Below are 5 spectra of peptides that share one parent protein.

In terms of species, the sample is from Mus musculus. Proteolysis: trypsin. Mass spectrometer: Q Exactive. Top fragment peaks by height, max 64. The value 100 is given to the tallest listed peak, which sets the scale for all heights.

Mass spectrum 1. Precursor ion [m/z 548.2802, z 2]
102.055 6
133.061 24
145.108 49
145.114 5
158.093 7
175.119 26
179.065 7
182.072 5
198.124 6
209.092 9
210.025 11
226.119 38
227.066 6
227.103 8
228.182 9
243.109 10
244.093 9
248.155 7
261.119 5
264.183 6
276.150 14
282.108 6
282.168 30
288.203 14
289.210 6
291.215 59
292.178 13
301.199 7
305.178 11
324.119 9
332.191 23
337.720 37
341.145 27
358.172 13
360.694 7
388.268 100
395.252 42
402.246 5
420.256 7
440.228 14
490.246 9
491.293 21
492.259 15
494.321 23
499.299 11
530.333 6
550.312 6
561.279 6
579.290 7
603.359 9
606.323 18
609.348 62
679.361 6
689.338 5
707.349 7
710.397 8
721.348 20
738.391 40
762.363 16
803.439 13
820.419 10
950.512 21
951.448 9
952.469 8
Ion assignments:
291.22	y1+
420.26	y2+
491.29	y3+
606.32	y4+
721.35	y5+
820.42	y6+
276.15	b1+
490.25	b3+
402.25	y2-H2O+
248.16	a1+
102.06	immonium E
145.11	cleaved tag
Likeliest peptide: [+144.1021]-MVN[+0.9840]DAEK[+144.1021]
Probability correct: 99%

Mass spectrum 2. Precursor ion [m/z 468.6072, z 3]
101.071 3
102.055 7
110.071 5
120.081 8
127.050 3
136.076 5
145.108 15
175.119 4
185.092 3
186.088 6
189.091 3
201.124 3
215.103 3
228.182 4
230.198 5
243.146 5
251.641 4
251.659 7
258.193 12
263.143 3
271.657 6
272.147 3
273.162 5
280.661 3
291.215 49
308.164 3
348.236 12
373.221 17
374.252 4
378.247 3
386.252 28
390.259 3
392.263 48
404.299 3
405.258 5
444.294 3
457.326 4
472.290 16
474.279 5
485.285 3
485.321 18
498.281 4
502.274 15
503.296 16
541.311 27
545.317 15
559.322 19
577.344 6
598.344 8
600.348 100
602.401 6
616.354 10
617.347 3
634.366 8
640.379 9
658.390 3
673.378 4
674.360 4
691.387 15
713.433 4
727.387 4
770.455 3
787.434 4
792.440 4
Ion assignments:
291.22	y1+
392.26	y2+
577.34	y4+
634.37	y5+
691.39	y6+
258.19	b1+
386.25	b2+
485.32	b3+
600.35	b4+
713.43	b5+
770.46	b6+
374.25	y2-H2O+
503.30	y3-NH3+
251.66	y3-H2O++
280.66	y4-NH3++
616.35	y5-H2O+
673.38	y6-H2O+
674.36	y6-NH3+
230.20	a1+
457.33	a3+
186.09	int(GQ)
215.10	int(VD)
101.07	immonium Q
145.11	cleaved tag
Likeliest peptide: [+144.1021]-IQVDIGGGQTK[+144.1021]
Probability correct: 99%

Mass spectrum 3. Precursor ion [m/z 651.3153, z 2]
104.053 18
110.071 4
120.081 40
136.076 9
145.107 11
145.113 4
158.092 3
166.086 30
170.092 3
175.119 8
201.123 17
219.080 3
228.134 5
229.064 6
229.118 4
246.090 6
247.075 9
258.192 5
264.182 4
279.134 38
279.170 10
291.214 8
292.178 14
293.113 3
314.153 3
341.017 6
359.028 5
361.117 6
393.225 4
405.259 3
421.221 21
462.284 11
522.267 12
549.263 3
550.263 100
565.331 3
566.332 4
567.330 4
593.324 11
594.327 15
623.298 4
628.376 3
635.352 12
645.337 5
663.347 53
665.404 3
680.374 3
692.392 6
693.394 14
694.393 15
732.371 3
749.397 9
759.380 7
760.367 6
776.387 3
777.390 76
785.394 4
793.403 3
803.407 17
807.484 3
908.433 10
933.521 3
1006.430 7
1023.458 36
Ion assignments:
166.09	y1+
279.17	y2+
292.18	b1+
421.22	b2+
550.26	b3+
663.35	b4+
777.39	b5+
908.43	b6+
1023.46	b7+
645.34	b4-H2O+
759.38	b5-H2O+
760.37	b5-NH3+
1006.43	b7-NH3+
264.18	a1+
393.23	a2+
522.27	a3+
635.35	a4+
749.40	a5+
201.12	int(DL-CO)
219.08	int(MD-CO)
228.13	int(LN)
229.12	int(DL)
246.09	int(NM)
247.08	int(MD)
361.12	int(NMD)
104.05	immonium M
120.08	immonium F
Likeliest peptide: [+144.1021]-FEELNMDLF
Probability correct: 99%

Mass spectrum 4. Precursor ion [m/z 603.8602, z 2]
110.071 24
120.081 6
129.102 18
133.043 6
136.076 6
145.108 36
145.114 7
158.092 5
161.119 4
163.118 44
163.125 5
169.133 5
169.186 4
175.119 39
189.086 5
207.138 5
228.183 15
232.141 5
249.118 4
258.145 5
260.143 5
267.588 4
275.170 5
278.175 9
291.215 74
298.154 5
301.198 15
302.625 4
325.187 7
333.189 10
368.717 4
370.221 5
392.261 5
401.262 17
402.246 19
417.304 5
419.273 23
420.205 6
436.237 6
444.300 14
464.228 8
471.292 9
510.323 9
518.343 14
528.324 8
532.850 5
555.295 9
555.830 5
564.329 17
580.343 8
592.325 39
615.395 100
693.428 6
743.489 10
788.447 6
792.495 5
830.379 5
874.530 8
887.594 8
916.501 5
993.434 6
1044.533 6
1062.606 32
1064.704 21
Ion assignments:
291.22	y1+
419.27	y2+
518.34	y3+
615.40	y4+
887.59	y5+
444.30	y5++
189.09	b2+
592.33	b4+
788.45	b6+
916.50	b7+
401.26	y2-H2O+
402.25	y2-NH3+
564.33	a4+
325.19	int(PVQ)
145.11	cleaved tag
Likeliest peptide: STMK[+144.1021]PVQK[+144.1021]
Probability correct: 99%

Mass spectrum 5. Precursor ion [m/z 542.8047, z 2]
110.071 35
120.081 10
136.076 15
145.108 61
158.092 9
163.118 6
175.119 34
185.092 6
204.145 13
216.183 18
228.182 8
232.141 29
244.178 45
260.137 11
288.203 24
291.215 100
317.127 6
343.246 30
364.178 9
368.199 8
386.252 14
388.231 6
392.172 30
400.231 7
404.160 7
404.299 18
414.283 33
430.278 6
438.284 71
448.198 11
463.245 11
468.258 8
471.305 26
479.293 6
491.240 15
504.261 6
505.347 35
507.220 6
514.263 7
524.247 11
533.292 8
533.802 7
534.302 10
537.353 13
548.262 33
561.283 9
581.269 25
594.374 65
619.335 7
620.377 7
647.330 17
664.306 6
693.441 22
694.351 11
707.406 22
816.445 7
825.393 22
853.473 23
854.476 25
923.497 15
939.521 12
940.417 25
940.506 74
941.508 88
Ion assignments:
291.22	y1+
438.28	y2+
537.35	y3+
594.37	y4+
693.44	y5+
853.47	y6+
232.14	b1+
392.17	b2+
491.24	b3+
548.26	b4+
647.33	b5+
204.15	a1+
364.18	a2+
463.25	a3+
619.34	a5+
533.80	precursor-H2O++
317.13	int(C[+57.0215]VG)
120.08	immonium F
145.11	cleaved tag
854.48	y6+ isotope
Likeliest peptide: [+144.1021]-SC[+57.0215]VGVFK[+144.1021]
Probability correct: 99%

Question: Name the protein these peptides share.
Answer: Endoplasmic reticulum chaperone BiP (Hspa5, P20029).

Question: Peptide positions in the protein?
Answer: SCVGVFK (41-47), IQVDIGGGQTK (129-139), FEELNMDLF (328-336), STMKPVQK (338-345), MVNDAEK (542-548).

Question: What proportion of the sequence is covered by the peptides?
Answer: Coverage = 42/655 residues = 6%.